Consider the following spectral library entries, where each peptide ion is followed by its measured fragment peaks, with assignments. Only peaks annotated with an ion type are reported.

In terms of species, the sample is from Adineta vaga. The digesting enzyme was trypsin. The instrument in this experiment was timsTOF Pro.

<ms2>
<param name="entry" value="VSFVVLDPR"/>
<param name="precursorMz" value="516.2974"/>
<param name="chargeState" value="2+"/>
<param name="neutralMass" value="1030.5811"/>
<mz>272.170 334.178 482.280 500.293 599.355 645.406 698.424 845.495 932.527</mz>
<y>47 10 13 9 60 14 100 65 18</y>
<assignment>"y2" "b3" "y4-H2O" "y4" "y5" "b6" "y6" "y7" "y8"</assignment>
</ms2>
Confidence: almost certain, 99%

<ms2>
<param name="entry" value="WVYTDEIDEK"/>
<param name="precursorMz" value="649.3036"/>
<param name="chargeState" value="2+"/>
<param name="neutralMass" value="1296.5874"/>
<mz>258.160 276.154 286.153 391.183 449.218 459.210 504.268 509.186 633.309 640.787 730.327 748.336 831.373 849.382 994.438 995.447 1012.447 1111.518</mz>
<y>19 4 7 8 4 3 6 6 9 3 3 14 4 47 2 3 100 18</y>
<assignment>"a2" "y2" "b2" "y3" "b3" "internal TDEI" "y4" "internal YTDE" "y5" "precursor-NH3++" "y6-H2O" "y6" "y7-H2O" "y7" "y8-H2O" "y8-H2O isotope" "y8" "y9"</assignment>
</ms2>
Confidence: almost certain, 99%

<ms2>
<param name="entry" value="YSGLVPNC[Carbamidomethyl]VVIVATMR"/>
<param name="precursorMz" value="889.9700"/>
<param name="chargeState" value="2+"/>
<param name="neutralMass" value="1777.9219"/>
<mz>258.145 290.116 308.124 357.215 393.214 407.207 421.209 478.244 492.283 502.267 520.278 577.312 683.356 690.399 789.469 881.455 1048.566 1162.603 1259.661 1358.734</mz>
<y>2 6 6 12 19 2 24 3 18 3 25 4 3 7 8 3 5 3 100 18</y>
<assignment>"internal SGL" "b3-H2O" "b3" "internal SGLV" "a4" "y3" "b4" "y4" "a5" "b5-H2O" "b5" "y5" "internal PNC[Carbamidomethyl]VVI" "y6" "y7" "precursor-NH3++" "y9" "y10" "y11" "y12"</assignment>
</ms2>
Confidence: almost certain, 99%

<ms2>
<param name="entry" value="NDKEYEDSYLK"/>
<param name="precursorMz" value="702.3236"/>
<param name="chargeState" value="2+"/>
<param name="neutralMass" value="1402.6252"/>
<mz>470.189 487.218 625.320 645.298 650.287 754.368 779.321 894.350 917.425 963.362 981.388 1028.458 1046.470 1144.447 1157.539 1174.565 1257.525</mz>
<y>17 45 29 39 70 47 20 23 92 16 22 17 100 13 38 14 20</y>
<assignment>"b4-NH3" "b4" "y5" "y10++" "b5" "y6" "b6" "b7" "y7" "b8-H2O" "b8" "y8-H2O" "y8" "b9" "y9-NH3" "y9" "b10"</assignment>
</ms2>
Confidence: almost certain, 99%